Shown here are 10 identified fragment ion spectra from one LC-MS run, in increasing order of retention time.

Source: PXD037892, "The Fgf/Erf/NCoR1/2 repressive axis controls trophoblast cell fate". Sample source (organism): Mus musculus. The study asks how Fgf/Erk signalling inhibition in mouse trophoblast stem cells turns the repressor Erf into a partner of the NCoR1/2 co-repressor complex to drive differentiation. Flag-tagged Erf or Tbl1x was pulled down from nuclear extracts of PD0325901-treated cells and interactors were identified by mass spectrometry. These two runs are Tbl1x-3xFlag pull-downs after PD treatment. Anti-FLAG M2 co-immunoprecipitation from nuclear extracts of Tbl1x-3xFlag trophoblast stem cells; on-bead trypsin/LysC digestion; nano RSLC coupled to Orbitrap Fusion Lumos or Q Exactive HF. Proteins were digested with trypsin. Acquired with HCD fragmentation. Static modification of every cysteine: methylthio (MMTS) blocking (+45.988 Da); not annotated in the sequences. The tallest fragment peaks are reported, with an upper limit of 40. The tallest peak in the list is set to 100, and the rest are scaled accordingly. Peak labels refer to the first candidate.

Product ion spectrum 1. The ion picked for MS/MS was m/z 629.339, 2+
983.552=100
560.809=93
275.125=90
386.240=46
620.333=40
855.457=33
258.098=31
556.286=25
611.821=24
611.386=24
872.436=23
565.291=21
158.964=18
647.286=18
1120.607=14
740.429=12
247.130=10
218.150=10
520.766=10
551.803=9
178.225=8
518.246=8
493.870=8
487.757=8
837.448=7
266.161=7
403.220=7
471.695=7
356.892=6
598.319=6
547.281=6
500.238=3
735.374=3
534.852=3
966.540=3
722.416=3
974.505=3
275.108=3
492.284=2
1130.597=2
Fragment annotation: 218.150 (y2 +AK), 386.240 (y4 +PA), 611.386 (y6 +PK), 740.429 (y7 +E), 855.457 (y8 +D), 983.552 (y9 +K), 492.284 (y9++), 1120.607 (y10 +H), 560.809 (y10++), 275.125 (b2 +HH), 403.220 (b3 +K), 518.246 (b4 +D), 647.286 (b5 +E), 872.436 (b7 +PK), 520.766 (b9++ +PA), 556.286 (b10++ +A), 722.416 (y7-H2O), 837.448 (y8-H2O), 551.803 (y10-H2O++), 500.238 (b4-H2O), 547.281 (b10-H2O++), 247.130 (a2), 620.333 (precursor-H2O++), 266.161 (int. HK)
Putative IDs:
#1 HHKDEPKPAAK, probability 0.99
Share of listed intensity explained: 80% | Species: Mus musculus | Residues the ladder does not order: P6-K7, P8-A9

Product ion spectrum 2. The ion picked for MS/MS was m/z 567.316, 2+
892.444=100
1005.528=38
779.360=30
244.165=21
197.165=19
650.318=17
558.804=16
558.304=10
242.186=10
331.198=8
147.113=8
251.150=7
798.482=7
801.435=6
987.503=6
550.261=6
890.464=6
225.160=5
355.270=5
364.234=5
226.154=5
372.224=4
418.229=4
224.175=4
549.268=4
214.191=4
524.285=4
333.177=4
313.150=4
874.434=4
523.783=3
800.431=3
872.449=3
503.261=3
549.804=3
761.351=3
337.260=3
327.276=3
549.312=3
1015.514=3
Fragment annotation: 147.113 (y1 +K), 244.165 (y2 +P), 331.198 (y3 +S), 418.229 (y4 +S), 549.268 (y5 +M), 650.318 (y6 +T), 779.360 (y7 +E), 892.444 (y8 +I), 1005.528 (y9 +I), 242.186 (b2 +KI), 355.270 (b3 +I), 890.464 (b8), 226.154 (y2-H2O), 761.351 (y7-H2O), 874.434 (y8-H2O), 224.175 (b2-H2O), 225.160 (b2-NH3), 337.260 (b3-H2O), 872.449 (b8-H2O), 214.191 (a2), 327.276 (a3), 558.304 (precursor-H2O++), 558.804 (precursor-NH3++)
Putative IDs:
#1 KIIETMSSPK, probability 0.99
Share of listed intensity explained: 78% | Species: Mus musculus | Residues the ladder does not order: none

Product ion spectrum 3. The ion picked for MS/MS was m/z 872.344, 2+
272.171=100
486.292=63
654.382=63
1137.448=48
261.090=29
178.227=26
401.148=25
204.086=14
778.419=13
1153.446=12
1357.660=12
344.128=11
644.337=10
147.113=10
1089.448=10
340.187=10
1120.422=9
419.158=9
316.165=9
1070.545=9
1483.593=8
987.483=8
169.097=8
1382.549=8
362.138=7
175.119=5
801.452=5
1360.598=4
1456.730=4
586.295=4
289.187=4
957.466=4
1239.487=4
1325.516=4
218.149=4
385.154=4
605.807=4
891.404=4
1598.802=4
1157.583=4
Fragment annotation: 147.113 (y1 +K), 586.295 (y5), 891.404 (y8 +SSM), 1137.448 (y10 +PC), 1325.516 (y12 +ST), 1382.549 (y13 +G), 1483.593 (y14 +T), 261.090 (b2 +[Acetyl]-AM[Oxidation]), 362.138 (b3 +T), 419.158 (b4 +G), 1120.422 (y10-NH3), 344.128 (b3-H2O), 401.148 (b4-H2O)
Putative IDs:
#1 [Acetyl]-AM[Oxidation]TGSTPCSSMSNHTK, probability 0.90
Share of listed intensity explained: 30% | Species: Mus musculus | Residues the ladder does not order: A1-M2, S5-T6, P7-C8, S9-M11, S12-T15

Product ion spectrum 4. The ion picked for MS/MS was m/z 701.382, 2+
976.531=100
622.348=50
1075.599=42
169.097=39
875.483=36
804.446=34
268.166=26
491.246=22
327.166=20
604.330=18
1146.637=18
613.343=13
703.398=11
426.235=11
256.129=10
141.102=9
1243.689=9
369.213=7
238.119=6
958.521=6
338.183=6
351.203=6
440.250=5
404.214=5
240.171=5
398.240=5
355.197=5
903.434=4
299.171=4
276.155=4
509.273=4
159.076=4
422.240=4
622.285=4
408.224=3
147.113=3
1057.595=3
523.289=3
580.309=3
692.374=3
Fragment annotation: 147.113 (y1 +K), 276.155 (y2 +E), 404.214 (y3 +Q), 491.246 (y4 +S), 604.330 (y5 +L), 703.398 (y6 +V), 804.446 (y7 +T), 875.483 (y8 +A), 976.531 (y9 +T), 1075.599 (y10 +V), 1146.637 (y11 +A), 1243.689 (y12 +P), 622.348 (y12++), 159.076 (b2 +AS), 256.129 (b3 +P), 327.166 (b4 +A), 426.235 (b5 +V), 958.521 (y9-H2O), 1057.595 (y10-H2O), 613.343 (y12-H2O++), 238.119 (b3-H2O), 408.224 (b5-H2O), 509.273 (b6-H2O), 580.309 (b7-H2O), 299.171 (a4), 398.240 (a5), 692.374 (precursor-H2O++), 141.102 (int. PA-CO), 169.097 (int. PA), 268.166 (int. PAV), 355.197 (int. SPAV), 369.213 (int. PAVT), 440.250 (int. PAVTA)
Putative IDs:
#1 ASPAVTATVLSQEK, probability 0.99
Share of listed intensity explained: 95% | Species: Mus musculus | Residues the ladder does not order: A1-S2

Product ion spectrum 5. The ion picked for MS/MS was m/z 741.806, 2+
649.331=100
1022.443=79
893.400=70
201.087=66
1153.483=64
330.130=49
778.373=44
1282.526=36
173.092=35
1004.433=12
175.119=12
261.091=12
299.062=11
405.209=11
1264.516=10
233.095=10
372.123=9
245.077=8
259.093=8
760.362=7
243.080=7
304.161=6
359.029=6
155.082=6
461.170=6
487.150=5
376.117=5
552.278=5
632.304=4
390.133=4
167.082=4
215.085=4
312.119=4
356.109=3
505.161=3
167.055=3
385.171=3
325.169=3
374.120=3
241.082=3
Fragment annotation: 175.119 (y1 +R), 304.161 (y2 +E), 405.209 (y3 +T), 552.278 (y4 +F), 649.331 (y5 +P), 778.373 (y6 +E), 893.400 (y7 +D), 1022.443 (y8 +E), 1153.483 (y9 +M), 1282.526 (y10 +E), 201.087 (b2 +AE), 330.130 (b3 +E), 461.170 (b4 +M), 632.304 (y5-NH3), 760.362 (y6-H2O), 1004.433 (y8-H2O), 1264.516 (y10-H2O), 312.119 (b3-H2O), 173.092 (a2), 233.095 (int. EM-CO), 241.082 (int. EE-H2O), 243.080 (int. EM-H2O), 245.077 (int. ED), 259.093 (int. EE), 261.091 (int. EM), 356.109 (int. EDE-H2O), 372.123 (int. EEM-H2O), 374.120 (int. EDE), 376.117 (int. MED), 390.133 (int. EEM), 505.161 (int. EMED)
Putative IDs:
#1 AEEMEDEPFTER, probability 0.99
Share of listed intensity explained: 94% | Species: Mus musculus | Residues the ladder does not order: A1-E2

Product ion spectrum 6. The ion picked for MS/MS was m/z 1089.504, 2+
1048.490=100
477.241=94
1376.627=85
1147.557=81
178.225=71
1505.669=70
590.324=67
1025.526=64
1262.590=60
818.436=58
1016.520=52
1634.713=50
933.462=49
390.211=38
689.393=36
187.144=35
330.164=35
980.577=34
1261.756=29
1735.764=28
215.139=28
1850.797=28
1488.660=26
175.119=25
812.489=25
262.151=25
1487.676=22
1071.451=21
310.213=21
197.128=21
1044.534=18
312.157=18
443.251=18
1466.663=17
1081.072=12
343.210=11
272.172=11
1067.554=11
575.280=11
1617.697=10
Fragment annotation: 175.119 (y1 +R), 262.151 (y2 +S), 390.211 (y4 +GA), 477.241 (y5 +S), 590.324 (y6 +L), 689.393 (y7 +V), 818.436 (y8 +E), 933.462 (y9 +D), 1048.490 (y10 +D), 1147.557 (y11 +V), 1262.590 (y12 +D), 1376.627 (y13 +N), 1505.669 (y14 +E), 1634.713 (y15 +E), 1735.764 (y16 +T), 1850.797 (y17 +D), 215.139 (b2 +LT), 443.251 (b4 +LD), 1617.697 (y15-NH3), 197.128 (b2-H2O), 310.213 (b3-H2O), 187.144 (a2), 312.157 (int. TLD-H2O), 330.164 (int. TLD)
Putative IDs:
#1 LTLDTEENDVDDEVLSGASR, probability 0.99
Share of listed intensity explained: 71% | Species: Mus musculus | Residues the ladder does not order: L1-T2, G17-A18

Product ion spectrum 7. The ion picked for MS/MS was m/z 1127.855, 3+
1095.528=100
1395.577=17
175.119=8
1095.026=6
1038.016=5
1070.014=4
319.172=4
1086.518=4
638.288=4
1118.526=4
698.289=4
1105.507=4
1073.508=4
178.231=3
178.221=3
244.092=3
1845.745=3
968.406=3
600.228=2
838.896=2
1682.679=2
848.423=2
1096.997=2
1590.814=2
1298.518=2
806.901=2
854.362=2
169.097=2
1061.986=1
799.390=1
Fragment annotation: 175.119 (y1 +R), 319.172 (y3 +SG), 638.288 (y6 +FGD), 854.362 (y8 +TD), 968.406 (y9 +N), 1298.518 (y12 +SNE), 1395.577 (y13 +P), 698.289 (y13++), 1682.679 (y16 +GTE), 1845.745 (y17 +Y), 244.092 (b2 +DQ), 799.390 (b8)
Putative IDs:
#1 DQVSNAALLNTQPAIYGTEPSNENTDFGDSGR, probability 0.90
Share of listed intensity explained: 25% | Species: Mus musculus | Residues the ladder does not order: D1-Q2, V3-L8, L9-I15, G17-E19, S21-E23, T25-D26, F27-D29, S30-G31

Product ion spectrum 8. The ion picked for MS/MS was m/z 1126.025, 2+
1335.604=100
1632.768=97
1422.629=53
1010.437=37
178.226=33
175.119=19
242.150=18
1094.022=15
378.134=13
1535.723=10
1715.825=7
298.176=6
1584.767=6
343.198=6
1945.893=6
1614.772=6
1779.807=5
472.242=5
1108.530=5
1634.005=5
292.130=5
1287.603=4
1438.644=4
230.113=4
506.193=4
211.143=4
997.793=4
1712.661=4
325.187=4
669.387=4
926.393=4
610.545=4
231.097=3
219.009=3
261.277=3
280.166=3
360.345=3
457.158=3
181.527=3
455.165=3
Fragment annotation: 175.119 (y1 +R), 1010.437 (y8), 1335.604 (y11 +PID), 1422.629 (y12 +S), 1535.723 (y13 +L), 1632.768 (y14 +P), 1779.807 (y15 +M[Oxidation]), 242.150 (b2 +IQ), 343.198 (b3 +T), 472.242 (b4 +E), 1614.772 (y14-H2O), 1945.893 (y17-CH4SO), 325.187 (b3-H2O), 1094.022 (precursor-CH4SO++), 211.143 (int. PL), 230.113 (int. QT), 231.097 (int. TE), 280.166 (int. PLS-H2O), 292.130 (int. SGF), 298.176 (int. PLS), 378.134 (int. TEM[Oxidation]), 506.193 (int. QTEM[Oxidation])
Putative IDs:
#1 IQTEM[Oxidation]PLSPIDYSMSGFYR, probability 0.99
Share of listed intensity explained: 81% | Species: Mus musculus | Residues the ladder does not order: I1-Q2, P9-D11, Y12-Y18

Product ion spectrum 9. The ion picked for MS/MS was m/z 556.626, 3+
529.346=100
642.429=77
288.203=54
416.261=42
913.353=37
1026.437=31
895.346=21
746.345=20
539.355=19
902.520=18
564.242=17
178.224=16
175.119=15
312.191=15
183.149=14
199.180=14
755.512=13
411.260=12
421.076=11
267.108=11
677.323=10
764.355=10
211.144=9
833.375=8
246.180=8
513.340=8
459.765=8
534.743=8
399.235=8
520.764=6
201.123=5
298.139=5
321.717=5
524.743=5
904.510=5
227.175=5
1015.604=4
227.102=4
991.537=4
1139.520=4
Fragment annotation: 175.119 (y1 +R), 288.203 (y2 +L), 416.261 (y3 +Q), 529.346 (y4 +L), 642.429 (y5 +L), 321.717 (y5++), 755.512 (y6 +L), 904.510 (y7 +C), 991.537 (y8 +S), 267.108 (b2 +EH), 564.242 (b5 +PEA), 677.323 (b6 +L), 764.355 (b7 +S), 913.353 (b8 +C), 1026.437 (b9 +L), 1139.520 (b10 +L), 399.235 (y3-NH3), 746.345 (b7-H2O), 895.346 (b8-H2O), 199.180 (int. LL-CO), 201.123 (int. LS), 227.102 (int. PE), 227.175 (int. LL), 298.139 (int. PEA)
Putative IDs:
#1 EHPEALSCLLLQLR, probability 0.99
Share of listed intensity explained: 75% | Species: Mus musculus | Residues the ladder does not order: E1-H2, P3-A5

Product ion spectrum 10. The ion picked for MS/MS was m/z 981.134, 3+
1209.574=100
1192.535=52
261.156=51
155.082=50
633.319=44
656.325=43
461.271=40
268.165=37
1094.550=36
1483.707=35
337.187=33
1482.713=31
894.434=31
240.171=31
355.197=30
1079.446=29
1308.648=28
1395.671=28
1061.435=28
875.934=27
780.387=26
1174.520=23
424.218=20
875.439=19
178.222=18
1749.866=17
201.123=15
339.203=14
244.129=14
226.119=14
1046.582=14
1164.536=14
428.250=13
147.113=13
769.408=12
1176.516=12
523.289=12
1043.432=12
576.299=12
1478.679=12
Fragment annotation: 147.113 (y1 +K), 261.156 (y2 +N), 461.271 (y4 +SI), 576.299 (y5 +D), 633.319 (y6 +G), 780.387 (y7 +F), 894.434 (y8 +N), 1094.550 (y10 +IS), 1209.574 (y11 +D), 1308.648 (y12 +V), 1395.671 (y13 +S), 1482.713 (y14 +S), 1749.866 (y17 +PGL), 875.439 (y17++), 428.250 (b5), 1079.446 (b11), 1192.535 (b12 +L), 244.129 (y2-NH3), 268.165 (b3-H2O), 339.203 (b4-H2O), 1061.435 (b11-H2O), 1174.520 (b12-H2O), 1164.536 (a12), 155.082 (int. PG), 201.123 (int. LS), 355.197 (int. SGLP), 875.934 (y17++ iso1), 1483.707 (y14 iso1)
Putative IDs:
#1 LATAAEQTCSGLPGLSSVDISNFGDSINK, probability 0.99
Share of listed intensity explained: 79% | Species: Mus musculus | Residues the ladder does not order: L1-A5, E6-G11, P13-L15, I20-S21, S26-I27